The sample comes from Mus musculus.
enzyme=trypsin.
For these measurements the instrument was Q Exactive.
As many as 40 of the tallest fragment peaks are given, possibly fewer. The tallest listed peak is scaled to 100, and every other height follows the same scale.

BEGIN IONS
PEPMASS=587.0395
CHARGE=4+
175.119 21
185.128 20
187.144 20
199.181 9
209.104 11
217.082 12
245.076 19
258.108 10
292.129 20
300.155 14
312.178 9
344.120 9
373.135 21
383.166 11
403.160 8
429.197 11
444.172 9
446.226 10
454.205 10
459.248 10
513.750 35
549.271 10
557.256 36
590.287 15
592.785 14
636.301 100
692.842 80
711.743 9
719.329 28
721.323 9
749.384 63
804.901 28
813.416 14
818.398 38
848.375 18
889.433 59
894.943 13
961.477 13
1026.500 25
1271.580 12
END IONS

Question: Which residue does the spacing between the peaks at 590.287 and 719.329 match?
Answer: A gap of 129.042 fits glutamate (E), residue mass 129.043.

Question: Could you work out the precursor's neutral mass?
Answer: Applying (m/z − 1.00728) × 4 yields 2344.129 Da.

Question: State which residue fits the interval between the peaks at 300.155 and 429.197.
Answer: The gap comes to 129.042. The residue that fits is glutamate (E), residue mass 129.043.

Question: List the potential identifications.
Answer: LADEQYQLLSSAHAVEMFHR (99%)

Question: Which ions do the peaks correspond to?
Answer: y1 (175.119), b2 (185.128), int AH (209.104), int DE-28 (217.082), int DE (245.076), int EQ (258.108), int QY (292.129), b3 (300.155), y2 (312.178), int DEQ (373.135), int SSAH (383.166), b4 (429.197), int ADEQ (444.172), y3 (459.248), y8(2+) (513.750), y9(2+) (549.271), b5 (557.256), y4 (590.287), y10(2+) (592.785), y11(2+) (636.301), y12(2+) (692.842), y5 (719.329), y13(2+) (749.384), b15-18(2+) (804.901), y14(2+) (813.416), y6 (818.398), b7 (848.375), y7 (889.433), y15(2+) (894.943), y8 (1026.500)